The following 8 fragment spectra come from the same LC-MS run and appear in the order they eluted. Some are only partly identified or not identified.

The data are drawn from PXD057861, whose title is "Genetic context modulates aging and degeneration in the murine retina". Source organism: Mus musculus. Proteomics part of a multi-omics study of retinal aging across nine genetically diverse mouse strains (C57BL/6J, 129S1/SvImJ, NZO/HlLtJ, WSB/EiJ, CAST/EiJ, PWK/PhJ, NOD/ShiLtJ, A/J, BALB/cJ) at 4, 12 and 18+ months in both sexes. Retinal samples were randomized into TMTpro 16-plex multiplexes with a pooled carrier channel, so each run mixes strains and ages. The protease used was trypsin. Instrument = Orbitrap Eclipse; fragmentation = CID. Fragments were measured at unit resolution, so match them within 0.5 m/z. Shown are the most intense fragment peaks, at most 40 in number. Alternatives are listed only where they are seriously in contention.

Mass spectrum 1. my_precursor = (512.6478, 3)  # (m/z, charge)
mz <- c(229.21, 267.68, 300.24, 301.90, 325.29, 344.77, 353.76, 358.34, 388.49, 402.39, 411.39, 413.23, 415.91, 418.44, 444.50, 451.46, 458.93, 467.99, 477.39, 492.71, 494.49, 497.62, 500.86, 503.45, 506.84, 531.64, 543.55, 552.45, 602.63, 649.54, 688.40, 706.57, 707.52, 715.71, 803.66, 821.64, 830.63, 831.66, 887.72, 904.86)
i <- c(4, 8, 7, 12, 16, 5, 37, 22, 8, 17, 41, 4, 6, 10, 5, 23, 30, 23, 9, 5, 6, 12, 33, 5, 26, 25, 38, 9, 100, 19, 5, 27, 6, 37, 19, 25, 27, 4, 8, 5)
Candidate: [+304.2071]-IIALDGD[-18.0106]TK[+304.2071] (75%) or [+304.2071]-IIALDGDT[-18.0106]K[+304.2071] (15%)
The peaks do not settle the modification site.
Matched peaks (best match): 451.46 = y1, 552.45 = y2, 649.54 = y3, 325.29 = y3^2+, 706.57 = y4, 353.76 = y4^2+, 821.64 = y5, 411.39 = y5^2+, 467.99 = y6^2+, 418.44 = b1, 531.64 = b2, 602.63 = b3, 301.90 = b3^2+, 715.71 = b4, 358.34 = b4^2+, 830.63 = b5, 415.91 = b5^2+, 887.72 = b6, 444.50 = b6^2+, 543.55 = b8^2+, 402.39 = y5-H2O^2+, 458.93 = y6-H2O^2+, 494.49 = y7-H2O^2+, 506.84 = parent-H2O^3+, 707.52 = y4 iso1, 831.66 = b5 iso1

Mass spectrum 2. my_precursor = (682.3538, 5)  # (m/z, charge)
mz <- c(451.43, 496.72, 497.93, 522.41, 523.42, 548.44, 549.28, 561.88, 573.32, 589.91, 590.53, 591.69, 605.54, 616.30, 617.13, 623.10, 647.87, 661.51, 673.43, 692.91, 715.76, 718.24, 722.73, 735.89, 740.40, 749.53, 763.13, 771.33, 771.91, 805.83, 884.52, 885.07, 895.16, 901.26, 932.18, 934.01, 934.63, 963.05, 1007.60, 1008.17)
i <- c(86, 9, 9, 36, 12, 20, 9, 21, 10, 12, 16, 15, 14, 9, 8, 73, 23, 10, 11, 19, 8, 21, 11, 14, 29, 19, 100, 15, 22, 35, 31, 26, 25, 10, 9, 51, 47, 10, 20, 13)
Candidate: [+304.2071]-SGPFGQIFRPDNFVFGQSGAGN[+0.9840]NWAK[+304.2071] (45%) or [+304.2071]-SGPFGQIFRPDNFVFGQSGAGNN[+0.9840]WAK[+304.2071] (30%)
The peaks do not settle the modification site.
Matched peaks (best match): 451.43 = y1, 522.41 = y2, 561.88 = y8^2+, 605.54 = y9^2+, 647.87 = b9^2+, 884.52 = b13^2+, 934.01 = b14^2+, 1007.60 = b15^2+, 523.42 = y2 iso1

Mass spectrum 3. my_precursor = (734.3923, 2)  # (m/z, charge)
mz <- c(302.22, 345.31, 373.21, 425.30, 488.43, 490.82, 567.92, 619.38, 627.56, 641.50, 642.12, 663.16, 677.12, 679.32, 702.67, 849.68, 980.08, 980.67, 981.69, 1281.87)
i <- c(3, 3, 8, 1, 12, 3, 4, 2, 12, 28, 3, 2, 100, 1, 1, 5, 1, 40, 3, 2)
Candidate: [+304.2071]-LHFFMPGFAP (99%)
Theoretical neutral mass: 1466.7705 Da
Intensity explained: 89%
Matched peaks: 488.43 = y5, 619.38 = y6, 702.67 = b3, 849.68 = b4, 980.67 = b5, 490.82 = b5^2+, 567.92 = b7^2+, 1281.87 = b8, 641.50 = b8^2+, 677.12 = b9^2+, 373.21 = y4-H2O, 981.69 = b5 iso1

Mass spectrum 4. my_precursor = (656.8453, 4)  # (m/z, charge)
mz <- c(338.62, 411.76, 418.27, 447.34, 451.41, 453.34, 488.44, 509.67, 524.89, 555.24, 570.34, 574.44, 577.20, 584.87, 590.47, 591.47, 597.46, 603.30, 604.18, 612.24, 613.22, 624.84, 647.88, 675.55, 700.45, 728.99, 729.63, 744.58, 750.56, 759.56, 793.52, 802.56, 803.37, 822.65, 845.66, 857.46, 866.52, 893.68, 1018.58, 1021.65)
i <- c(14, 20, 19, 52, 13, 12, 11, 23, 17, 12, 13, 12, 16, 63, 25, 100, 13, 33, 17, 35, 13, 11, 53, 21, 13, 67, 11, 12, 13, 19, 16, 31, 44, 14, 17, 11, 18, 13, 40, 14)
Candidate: [+304.2071]-EVAAFAQFGS[-18.0106]DLDAATQQLLSR (20%) or [+304.2071]-EVAAFAQFGSDLD[-18.0106]AATQQLLSR (10%) or [+304.2071]-EVAAFAQFGSD[-18.0106]LDAATQQLLSR (10%)
The peaks do not settle the modification site.
Matched peaks (best match): 488.44 = y4, 744.58 = y6, 845.66 = y7, 700.45 = y13^2+, 728.99 = y14^2+, 802.56 = y15^2+, 866.52 = y16^2+, 675.55 = b4, 822.65 = b5, 893.68 = b6, 1021.65 = b7

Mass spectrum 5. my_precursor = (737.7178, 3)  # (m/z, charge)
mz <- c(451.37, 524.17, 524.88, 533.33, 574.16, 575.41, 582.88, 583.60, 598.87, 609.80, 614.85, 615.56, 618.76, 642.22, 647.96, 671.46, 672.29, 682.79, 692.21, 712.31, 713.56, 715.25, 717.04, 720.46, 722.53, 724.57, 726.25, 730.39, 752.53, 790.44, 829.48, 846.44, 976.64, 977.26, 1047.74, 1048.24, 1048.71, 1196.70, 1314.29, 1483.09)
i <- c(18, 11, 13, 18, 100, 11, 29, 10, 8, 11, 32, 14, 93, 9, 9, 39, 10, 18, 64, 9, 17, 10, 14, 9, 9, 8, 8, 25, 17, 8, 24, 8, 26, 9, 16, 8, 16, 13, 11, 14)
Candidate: [+304.2071]-IGYNPDTVAFVPISGWNG (90%)
Theoretical neutral mass: 2210.1333 Da
Intensity explained: 37%
Matched peaks: 730.39 = y7, 829.48 = y8, 976.64 = y9, 752.53 = b4, 618.76 = b9^2+, 692.21 = b10^2+, 846.44 = b13^2+, 1048.71 = b7-NH3, 724.57 = a4, 1047.74 = y10 or b7-H2O

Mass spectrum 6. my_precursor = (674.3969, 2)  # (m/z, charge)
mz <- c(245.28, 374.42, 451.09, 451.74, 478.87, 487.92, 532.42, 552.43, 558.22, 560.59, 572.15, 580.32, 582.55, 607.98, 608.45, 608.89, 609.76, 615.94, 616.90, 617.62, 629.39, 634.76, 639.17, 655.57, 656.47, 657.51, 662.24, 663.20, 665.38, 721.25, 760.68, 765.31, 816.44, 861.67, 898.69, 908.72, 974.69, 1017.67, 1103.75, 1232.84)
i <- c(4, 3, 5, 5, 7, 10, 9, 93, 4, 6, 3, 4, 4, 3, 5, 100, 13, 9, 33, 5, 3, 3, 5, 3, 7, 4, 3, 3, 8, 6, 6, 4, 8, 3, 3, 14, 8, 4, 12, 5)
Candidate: [+304.2071]-NIPMTLELL (90%)
Theoretical neutral mass: 1346.7804 Da
Intensity explained: 13%
Matched peaks: 245.28 = y2, 374.42 = y3, 816.44 = y7, 532.42 = b2, 629.39 = b3, 760.68 = b4, 861.67 = b5, 974.69 = b6, 1103.75 = b7

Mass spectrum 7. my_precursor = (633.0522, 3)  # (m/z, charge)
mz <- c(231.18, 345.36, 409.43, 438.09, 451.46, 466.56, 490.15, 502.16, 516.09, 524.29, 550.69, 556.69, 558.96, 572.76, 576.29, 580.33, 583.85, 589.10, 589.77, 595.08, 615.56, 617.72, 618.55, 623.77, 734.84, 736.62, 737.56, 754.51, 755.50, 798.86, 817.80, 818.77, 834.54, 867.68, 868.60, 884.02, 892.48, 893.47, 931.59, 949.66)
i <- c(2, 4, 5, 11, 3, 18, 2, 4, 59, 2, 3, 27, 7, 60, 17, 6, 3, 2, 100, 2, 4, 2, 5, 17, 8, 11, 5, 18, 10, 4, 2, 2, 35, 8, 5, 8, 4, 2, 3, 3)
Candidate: [+304.2071]-VTIAQGGVLPNIQAVL (90%)
Theoretical neutral mass: 1896.1369 Da
Intensity explained: 47%
Matched peaks: 231.18 = y2, 754.51 = y7, 867.68 = y8, 618.55 = b3, 817.80 = b5, 438.09 = b6^2+, 931.59 = b7, 466.56 = b7^2+, 516.09 = b8^2+, 572.76 = b9^2+, 734.84 = b12^2+, 798.86 = b13^2+, 884.02 = b15^2+, 736.62 = y7-H2O, 755.50 = y7 iso1, 868.60 = y8 iso1

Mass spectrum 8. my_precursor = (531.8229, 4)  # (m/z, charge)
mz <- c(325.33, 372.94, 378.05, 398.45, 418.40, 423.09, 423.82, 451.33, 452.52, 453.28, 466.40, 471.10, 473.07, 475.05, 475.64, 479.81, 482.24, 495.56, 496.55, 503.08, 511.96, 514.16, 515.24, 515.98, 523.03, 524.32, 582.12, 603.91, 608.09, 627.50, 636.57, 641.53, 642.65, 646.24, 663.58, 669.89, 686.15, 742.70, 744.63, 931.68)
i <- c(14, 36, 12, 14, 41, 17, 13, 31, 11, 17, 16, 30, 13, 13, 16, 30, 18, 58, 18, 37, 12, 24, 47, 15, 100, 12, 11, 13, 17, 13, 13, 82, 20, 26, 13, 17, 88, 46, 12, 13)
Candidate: [+304.2071]-LLGGVTIAQGGVLPNIQAV (60%)
Matched peaks: 641.53 = y6, 418.40 = b1, 744.63 = b5, 608.09 = b10^2+, 636.57 = b11^2+, 686.15 = b12^2+, 742.70 = b13^2+, 627.50 = b4-H2O or b11-H2O^2+, 642.65 = y6 iso1